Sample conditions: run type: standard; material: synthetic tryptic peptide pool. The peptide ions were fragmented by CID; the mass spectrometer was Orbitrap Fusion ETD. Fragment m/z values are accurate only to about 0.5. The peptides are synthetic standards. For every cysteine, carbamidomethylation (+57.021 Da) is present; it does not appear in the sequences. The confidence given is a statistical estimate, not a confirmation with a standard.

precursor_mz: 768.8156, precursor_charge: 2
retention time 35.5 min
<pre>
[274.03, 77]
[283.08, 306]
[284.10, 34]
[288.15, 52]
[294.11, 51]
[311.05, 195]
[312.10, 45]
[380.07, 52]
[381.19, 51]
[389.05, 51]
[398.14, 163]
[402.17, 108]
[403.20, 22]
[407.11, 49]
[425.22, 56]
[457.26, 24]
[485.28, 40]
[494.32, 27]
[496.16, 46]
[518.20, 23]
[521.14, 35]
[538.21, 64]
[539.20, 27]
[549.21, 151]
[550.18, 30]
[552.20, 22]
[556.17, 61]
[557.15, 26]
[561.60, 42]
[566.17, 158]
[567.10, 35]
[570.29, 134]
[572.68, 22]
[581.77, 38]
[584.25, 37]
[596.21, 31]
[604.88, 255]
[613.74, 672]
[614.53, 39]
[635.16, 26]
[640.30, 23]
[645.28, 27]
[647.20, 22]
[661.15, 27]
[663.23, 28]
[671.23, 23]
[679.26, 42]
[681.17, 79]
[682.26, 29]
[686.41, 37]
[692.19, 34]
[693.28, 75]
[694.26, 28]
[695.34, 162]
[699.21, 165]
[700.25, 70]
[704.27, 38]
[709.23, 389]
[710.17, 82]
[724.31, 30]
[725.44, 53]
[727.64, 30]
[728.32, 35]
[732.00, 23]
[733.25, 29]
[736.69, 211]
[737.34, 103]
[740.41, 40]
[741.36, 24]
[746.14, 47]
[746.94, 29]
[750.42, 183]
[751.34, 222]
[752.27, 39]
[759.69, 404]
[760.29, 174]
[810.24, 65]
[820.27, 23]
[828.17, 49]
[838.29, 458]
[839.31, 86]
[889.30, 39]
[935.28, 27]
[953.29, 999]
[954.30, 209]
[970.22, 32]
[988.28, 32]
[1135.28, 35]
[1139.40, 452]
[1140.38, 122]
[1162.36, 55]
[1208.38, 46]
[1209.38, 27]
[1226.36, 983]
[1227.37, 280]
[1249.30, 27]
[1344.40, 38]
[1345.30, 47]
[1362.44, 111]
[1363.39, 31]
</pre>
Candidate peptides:
1) FYSWDECM[+15.9949]NLR: almost certain, 99%
Modified residues: oxidation on M8 | Molecular formula: C67H93N17O21S2 | Calculated monoisotopic mass: 1535.6173 Da | Explained intensity: 74% | Bonds covered: 10 of 10 | Residues the ladder does not order: none
Fragment assignments:
  283.08 a2
  288.15 y2
  311.05 b2
  380.07 b3-H2O
  398.14 b3
  402.17 y3
  403.20 y3 13C
  549.21 y4
  550.18 y4 13C
  556.17 a4
  566.17 b4-H2O
  567.10 b4-H2O 13C
  570.29 y8(2+)
  584.25 b4
  604.88 y9-H2O(2+)
  613.74 y9(2+)
  671.23 a5
  681.17 b5-H2O
  682.26 b5-H2O 13C
  692.19 y5-NH3
  695.34 y10(2+)
  699.21 b5
  700.25 b5 13C
  709.23 y5
  710.17 y5 13C
  759.69 p-H2O(2+)
  810.24 b6-H2O
  820.27 y6-H2O
  828.17 b6
  838.29 y6
  839.31 y6 13C
  935.28 y7-H2O
  953.29 y7
  954.30 y7 13C
  970.22 b7-H2O
  988.28 b7
  1135.28 b8
  1139.40 y8
  1140.38 y8 13C
  1208.38 y9-H2O
  1226.36 y9
  1227.37 y9 13C
  1249.30 b9
  1344.40 b10-H2O
  1362.44 b10
  1363.39 b10 13C